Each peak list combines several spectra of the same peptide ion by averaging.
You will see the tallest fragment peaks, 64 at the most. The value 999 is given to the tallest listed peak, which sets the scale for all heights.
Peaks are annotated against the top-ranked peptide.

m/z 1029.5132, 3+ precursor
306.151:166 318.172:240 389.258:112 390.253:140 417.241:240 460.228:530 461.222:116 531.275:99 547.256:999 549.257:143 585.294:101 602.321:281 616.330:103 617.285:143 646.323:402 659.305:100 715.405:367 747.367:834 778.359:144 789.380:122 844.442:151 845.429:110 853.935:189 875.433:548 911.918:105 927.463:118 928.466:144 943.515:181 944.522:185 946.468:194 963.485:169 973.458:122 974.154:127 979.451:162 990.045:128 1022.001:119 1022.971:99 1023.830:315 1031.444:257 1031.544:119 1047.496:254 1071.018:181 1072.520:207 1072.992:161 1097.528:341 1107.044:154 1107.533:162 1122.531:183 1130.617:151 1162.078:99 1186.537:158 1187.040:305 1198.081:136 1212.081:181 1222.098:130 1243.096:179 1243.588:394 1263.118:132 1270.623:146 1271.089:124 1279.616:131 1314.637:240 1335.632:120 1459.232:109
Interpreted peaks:
318.172,b3
417.241,b4
460.228,y4
531.275,b5
547.256,y5
585.294,b6-17
602.321,b6
617.285,y12(2+)
646.323,y6
659.305,internal PDDLFA
715.405,b7
747.367,y7
844.442,b8
845.429,b16-17(2+)
853.935,b16(2+)
875.433,y8
927.463,b17(2+)
928.466,y9-18
943.515,b9
944.522,b9 13C
946.468,y9
979.451,y18(2+)
1022.971,y19(2+)
1023.830,precursor-17(3+)
1047.496,y10
1071.018,b20(2+)
1072.520,y20(2+)
1097.528,b21-18(2+)
1162.078,b22-17(2+)
1186.537,y22(2+)
1187.040,y22(2+) 13C
1212.081,b23-18(2+)
1243.096,y23(2+)
1243.588,y23(2+) 13C
1270.623,b24(2+)
1335.632,y25(2+)
Possible sequences:
- VAFVNAIEVVSHPDDLFADTAQTVSPMGR, near certain, 99%
Calculated mass: 3085.5179 Da

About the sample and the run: The biological material was derived from Zea mays. Ions fragmented via CID.